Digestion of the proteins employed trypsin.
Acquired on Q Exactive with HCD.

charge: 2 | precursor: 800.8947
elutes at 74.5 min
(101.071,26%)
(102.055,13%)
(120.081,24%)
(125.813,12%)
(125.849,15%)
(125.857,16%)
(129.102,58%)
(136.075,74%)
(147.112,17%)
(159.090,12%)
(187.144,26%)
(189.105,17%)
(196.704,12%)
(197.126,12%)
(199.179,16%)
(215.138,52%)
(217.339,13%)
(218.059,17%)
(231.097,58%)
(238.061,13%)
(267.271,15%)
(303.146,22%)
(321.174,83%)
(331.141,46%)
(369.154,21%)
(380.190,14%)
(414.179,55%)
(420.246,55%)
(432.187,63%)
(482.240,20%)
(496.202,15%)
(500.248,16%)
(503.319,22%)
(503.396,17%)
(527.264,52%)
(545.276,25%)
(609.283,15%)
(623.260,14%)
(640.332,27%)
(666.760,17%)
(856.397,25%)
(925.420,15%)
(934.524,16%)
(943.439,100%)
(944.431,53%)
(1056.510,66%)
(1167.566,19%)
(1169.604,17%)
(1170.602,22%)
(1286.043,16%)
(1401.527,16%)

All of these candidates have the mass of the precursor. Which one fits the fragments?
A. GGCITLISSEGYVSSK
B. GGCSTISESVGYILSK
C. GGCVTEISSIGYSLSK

The answer is A.

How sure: 0.99
Fragment ions: 943.439: y9, 321.174: y3, 136.075: Imm-Y, 1056.510: y10, 432.187: b5, 129.102: y1-H2O, 414.179: b5-H2O, 420.246: y4, 215.138: internal-IT, 527.264: b6-H2O, 331.141: b4, 640.332: y6, 187.144: internal-IT-CO, 856.397: y8, 545.276: b6, 303.146: a4, 1170.602: y11 isotope, 147.112: y1, 218.059: b3, 1169.604: y11, 925.420: y9-H2O, 102.055: Imm-E, 197.126: internal-IT-H2O